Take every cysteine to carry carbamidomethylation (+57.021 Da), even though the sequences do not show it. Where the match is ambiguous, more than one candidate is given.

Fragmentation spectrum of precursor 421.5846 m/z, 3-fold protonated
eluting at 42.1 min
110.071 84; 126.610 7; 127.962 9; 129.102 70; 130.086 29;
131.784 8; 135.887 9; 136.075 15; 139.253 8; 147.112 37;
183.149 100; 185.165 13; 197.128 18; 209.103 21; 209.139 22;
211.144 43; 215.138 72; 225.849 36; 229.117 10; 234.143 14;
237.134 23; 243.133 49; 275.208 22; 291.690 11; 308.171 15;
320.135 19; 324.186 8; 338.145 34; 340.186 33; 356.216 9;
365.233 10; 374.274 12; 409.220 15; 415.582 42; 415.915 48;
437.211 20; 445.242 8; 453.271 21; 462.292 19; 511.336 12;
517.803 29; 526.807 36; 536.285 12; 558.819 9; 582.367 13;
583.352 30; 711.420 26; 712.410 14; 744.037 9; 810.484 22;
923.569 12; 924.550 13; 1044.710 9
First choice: PLELVEAHVKK (very strong, 99%)
Chemical formula: C58H99N15O16 | Error: -5.9 ppm | Explained intensity: 82% | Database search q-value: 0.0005 | Termini: one end was not made by the enzyme
Peak identities: 183.149 (a2) | 110.071 (H immonium) | 215.138 (internal LE-CO) | 129.102 (y1-H2O) | 243.133 (internal LE) | 415.915 (p-NH3³⁺) | 211.144 (b2) | 415.582 (p-H2O³⁺) | 147.112 (y1) | 526.807 (y9²⁺) | 338.145 (internal EAH) | 340.186 (b3) | 583.352 (y10²⁺) | 130.086 (y1-NH3) | 517.803 (y9-H2O²⁺) | 711.420 (y6) | 237.134 (internal HV) | 810.484 (y7) | 275.208 (y2) | 209.139 (internal HV-CO) | 453.271 (b4) | 209.103 (internal AH) | 437.211 (internal VEAH) | 320.135 (internal EAH-H2O) | 462.292 (y8²⁺) | 308.171 (internal AHV) | 582.367 (y5) | 511.336 (y4) | 923.569 (y8) | 374.274 (y3) | 291.690 (y5²⁺) | 229.117 (internal VE) | 356.216 (y6²⁺) | 558.819 (b10²⁺) | 445.242 (b8²⁺)

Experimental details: Species of origin: Homo sapiens. The peptides result from digestion with trypsin. These are HCD spectra acquired on Q Exactive.